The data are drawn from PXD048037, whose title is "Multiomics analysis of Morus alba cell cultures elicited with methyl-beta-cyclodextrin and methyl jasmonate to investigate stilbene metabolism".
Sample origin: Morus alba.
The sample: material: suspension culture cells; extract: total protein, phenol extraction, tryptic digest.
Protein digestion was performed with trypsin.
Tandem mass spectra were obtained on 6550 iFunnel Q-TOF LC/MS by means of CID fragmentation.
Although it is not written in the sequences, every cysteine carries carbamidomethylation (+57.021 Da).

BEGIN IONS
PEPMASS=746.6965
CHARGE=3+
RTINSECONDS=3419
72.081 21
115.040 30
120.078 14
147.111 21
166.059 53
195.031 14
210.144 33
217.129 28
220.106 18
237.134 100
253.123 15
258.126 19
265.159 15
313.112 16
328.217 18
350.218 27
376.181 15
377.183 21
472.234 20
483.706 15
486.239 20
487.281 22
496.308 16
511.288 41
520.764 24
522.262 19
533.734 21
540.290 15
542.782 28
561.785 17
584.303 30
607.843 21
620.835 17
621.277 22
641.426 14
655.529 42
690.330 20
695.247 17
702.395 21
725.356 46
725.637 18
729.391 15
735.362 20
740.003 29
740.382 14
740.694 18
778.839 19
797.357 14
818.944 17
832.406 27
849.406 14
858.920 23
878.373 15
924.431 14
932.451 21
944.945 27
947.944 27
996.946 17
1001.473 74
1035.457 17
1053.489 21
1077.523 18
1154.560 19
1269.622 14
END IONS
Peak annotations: 924.431 = y8 | 1053.489 = y9 +E | 858.920 = y15^2+ | 944.945 = y17^2+ +GD | 1001.473 = y18^2+ +L | 237.134 = b2 +VH | 350.218 = b3 +L | 522.262 = b5 +GD | 486.239 = b9^2+ | 542.782 = b10^2+ +L | 832.406 = b15^2+ | 1035.457 = y9-H2O | 584.303 = b11-H2O^2+ | 740.694 = prec-H2O^3+ | 72.081 = V immonium | 120.078 = F immonium
Shortlist:
#1 VHLGDTPHNLTESDFESLAR [0.90]
Mods: none
Precursor error: -1.6 ppm
Explained intensity: 32%
Bonds covered: 8 of 19
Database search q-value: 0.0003
From protein: Vacuolar protein sorting-associated protein 4 (L484_022368, W9QRN7)
Position in protein: 309-328
Observed mass: 2237.068 Da